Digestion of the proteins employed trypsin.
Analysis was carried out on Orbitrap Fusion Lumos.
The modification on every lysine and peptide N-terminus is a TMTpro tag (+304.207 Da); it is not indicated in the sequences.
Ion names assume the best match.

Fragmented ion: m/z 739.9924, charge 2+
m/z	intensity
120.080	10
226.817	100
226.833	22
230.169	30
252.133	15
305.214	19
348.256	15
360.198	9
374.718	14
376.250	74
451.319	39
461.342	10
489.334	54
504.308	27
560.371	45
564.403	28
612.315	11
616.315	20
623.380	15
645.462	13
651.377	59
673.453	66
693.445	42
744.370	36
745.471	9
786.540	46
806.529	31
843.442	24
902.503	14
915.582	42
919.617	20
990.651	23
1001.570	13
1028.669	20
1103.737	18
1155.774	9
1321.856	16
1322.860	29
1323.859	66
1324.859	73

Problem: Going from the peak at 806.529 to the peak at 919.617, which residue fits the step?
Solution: Measured gap 113.088 versus residue mass 113.084: a match to leucine or isoleucine (L/I).

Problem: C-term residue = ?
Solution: K, lysine.

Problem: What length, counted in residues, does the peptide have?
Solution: 8 residues long.

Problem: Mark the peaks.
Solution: 305.214 (whole tag), 348.256 (a1), 376.250 (b1), 451.319 (y1), 461.342 (a2), 489.334 (b2), 560.371 (b3), 564.403 (y2), 645.462 (a4), 673.453 (b4), 693.445 (y3), 786.540 (b5), 806.529 (y4), 915.582 (b6), 919.617 (y5), 990.651 (y6), 1028.669 (b7), 1103.737 (y7)

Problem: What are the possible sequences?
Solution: AIALIELK
Est. probability: 0.99
Apparently also in the isolation window: AQFPPGVFNLVQGAGAAGGR/3 at m/z 740.07, with 360.198 (y4), 504.308 (b2), 616.315 (y8), 651.377 (b3), 744.370 (y9), 843.442 (y10), 902.503 (b6), 1001.570 (b7)